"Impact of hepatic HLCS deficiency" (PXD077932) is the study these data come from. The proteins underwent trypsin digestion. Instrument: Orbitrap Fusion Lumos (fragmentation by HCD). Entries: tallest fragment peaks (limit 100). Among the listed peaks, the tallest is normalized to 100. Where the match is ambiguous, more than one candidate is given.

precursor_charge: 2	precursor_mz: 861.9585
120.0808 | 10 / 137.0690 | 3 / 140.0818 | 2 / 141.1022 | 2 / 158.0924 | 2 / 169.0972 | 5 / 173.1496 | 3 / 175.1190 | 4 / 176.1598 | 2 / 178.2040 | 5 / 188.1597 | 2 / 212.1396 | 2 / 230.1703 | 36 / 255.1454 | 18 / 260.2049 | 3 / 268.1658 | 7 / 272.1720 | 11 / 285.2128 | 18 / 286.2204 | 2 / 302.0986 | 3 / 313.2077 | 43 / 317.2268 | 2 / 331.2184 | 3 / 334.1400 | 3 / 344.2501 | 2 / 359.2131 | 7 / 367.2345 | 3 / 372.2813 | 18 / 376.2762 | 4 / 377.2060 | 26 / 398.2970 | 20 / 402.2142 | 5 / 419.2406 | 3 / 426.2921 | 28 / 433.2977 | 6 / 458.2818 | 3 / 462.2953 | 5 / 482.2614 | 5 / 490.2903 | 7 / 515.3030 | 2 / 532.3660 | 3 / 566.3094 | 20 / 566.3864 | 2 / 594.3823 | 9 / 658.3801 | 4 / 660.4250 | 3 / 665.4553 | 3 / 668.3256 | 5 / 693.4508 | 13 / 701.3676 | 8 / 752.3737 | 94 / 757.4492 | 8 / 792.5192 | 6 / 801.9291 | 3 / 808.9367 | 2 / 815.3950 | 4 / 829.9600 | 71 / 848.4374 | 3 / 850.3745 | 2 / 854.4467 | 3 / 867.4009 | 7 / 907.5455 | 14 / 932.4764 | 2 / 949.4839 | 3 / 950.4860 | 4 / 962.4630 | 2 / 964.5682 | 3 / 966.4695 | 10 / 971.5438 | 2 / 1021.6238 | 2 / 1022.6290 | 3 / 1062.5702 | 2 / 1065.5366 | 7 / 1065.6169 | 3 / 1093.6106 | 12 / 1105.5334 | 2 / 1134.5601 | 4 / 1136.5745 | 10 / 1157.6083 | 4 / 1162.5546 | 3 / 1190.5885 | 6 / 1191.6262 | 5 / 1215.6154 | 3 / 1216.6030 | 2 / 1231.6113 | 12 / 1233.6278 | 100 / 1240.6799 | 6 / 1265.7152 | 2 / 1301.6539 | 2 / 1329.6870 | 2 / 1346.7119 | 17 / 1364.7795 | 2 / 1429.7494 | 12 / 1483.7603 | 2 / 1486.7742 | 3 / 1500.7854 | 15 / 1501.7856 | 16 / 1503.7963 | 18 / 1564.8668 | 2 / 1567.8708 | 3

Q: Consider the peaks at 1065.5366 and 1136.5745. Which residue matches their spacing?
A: The two peaks differ by 71.0379; this matches alanine (A), residue mass 71.0371.

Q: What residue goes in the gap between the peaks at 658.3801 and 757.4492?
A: Delta = 99.0691; match: valine (V) (residue mass 99.0684).

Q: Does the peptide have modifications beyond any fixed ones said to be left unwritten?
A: Yes, specifically a TMT 6/10/11-plex tag on the N-terminus and oxidation on M1.

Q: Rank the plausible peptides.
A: [TMT6plex]-M[Oxidation]IPAVVDGEFFPR (99%)

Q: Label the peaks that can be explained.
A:
- 120.0808: imm. F
- 141.1022: PA-CO internal
- 158.0924: y1-NH3
- 169.0972: PA internal
- 175.1190: y1
- 230.1703: tag ion
- 255.1454: y2-NH3
- 268.1658: PAV internal
- 272.1720: y2
- 302.0986: DGE internal
- 334.1400: GEF internal
- 367.2345: PAVV internal
- 377.2060: b1
- 402.2142: y3-NH3
- 419.2406: y3
- 426.2921: b2-CH4SO
- 462.2953: a2
- 482.2614: PAVVD internal
- 490.2903: b2
- 566.3094: y4
- 594.3823: b4-CH4SO
- 658.3801: b4
- 693.4508: b5-CH4SO
- 752.3737: y6
- 757.4492: b5
- 792.5192: b6-CH4SO
- 829.9600: precursor-CH4SO++
- 850.3745: y7-NH3
- 867.4009: y7
- 907.5455: b7-CH4SO
- 964.5682: b8-CH4SO
- 966.4695: y8
- 971.5438: b7
- 1065.5366: y9
- 1093.6106: b9-CH4SO
- 1136.5745: y10
- 1157.6083: b9
- 1215.6154: y11-H2O
- 1216.6030: y11-NH3
- 1233.6278: y11
- 1240.6799: b10-CH4SO
- 1329.6870: y12-NH3
- 1346.7119: y12
Another precursor seems to contribute: [TMT6plex]-EVGADFTIQVGK[TMT6plex] (2+), giving y1 376.2762, y2 433.2977, b2 458.2818, b3 515.3030, y3 532.3660, y4 660.4250, b5 701.3676, b6 848.4374, b7 949.4839, y7 1021.6238, b8 1062.5702